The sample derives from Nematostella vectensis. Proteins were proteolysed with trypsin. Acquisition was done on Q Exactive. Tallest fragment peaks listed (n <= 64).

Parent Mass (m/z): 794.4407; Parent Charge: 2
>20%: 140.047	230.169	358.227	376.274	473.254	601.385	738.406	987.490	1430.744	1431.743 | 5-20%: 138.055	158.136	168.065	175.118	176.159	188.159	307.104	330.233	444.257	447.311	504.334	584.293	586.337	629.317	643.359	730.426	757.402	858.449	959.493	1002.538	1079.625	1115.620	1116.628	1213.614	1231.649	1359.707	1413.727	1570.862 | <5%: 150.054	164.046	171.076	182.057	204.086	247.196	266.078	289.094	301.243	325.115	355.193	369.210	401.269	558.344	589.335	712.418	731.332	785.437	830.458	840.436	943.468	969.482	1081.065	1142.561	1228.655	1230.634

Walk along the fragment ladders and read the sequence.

The precursor ion at m/z 794.4407 carries charge 2+, so its neutral mass is 1586.867 Da.

The y ions, taken from the C-terminus, build up from water plus a proton (19.018):
y1 376.274: +357.256 = K(+229.16)
y2 447.311: +71.037 = A
y3 504.334: +57.023 = G
y4 601.385: +97.051 = P
y5 730.426: +129.041 = E
y(n) 1002.538: +272.112 = a gap that this step does not resolve
y(n) 1115.620: +113.082 = L/I
Mass difference, last y ion to MH+: 472.25 = a gap, perhaps D + Q, or E + N, or G + W, after taking off the terminal +229.16

b series (read from the N-terminus; start 1.007, a proton):
b1 358.227: +357.220 = Q with the terminal +229.16
b2 473.254: +115.027 = D
b3 586.337: +113.083 = L/I
b4 643.359: +57.022 = G
b5 757.402: +114.043 = N
b6 858.449: +101.047 = T
b7 987.490: +129.041 = E

Spectrum assigned to (tmt)-QDIGNTEPGAK(tmt) (calc. 1586.867 Da). The ladders do not distinguish L from I.

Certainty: 99%
Fragment annotation:
ion	m/z
intact tag	230.169
a1	330.233
b1	358.227
y1	376.274
y2	447.311
b2	473.254
y3	504.334
a3	558.344
b3	586.337
y4	601.385
b4	643.359
y5-H2O	712.418
y5	730.426
b5	757.402
parent-H2O²⁺	785.437
a6	830.458
b6-H2O	840.436
b6	858.449
a7	959.493
b7-H2O	969.482
b7	987.490
y8	1002.538
y9	1115.620
y10-NH3	1213.614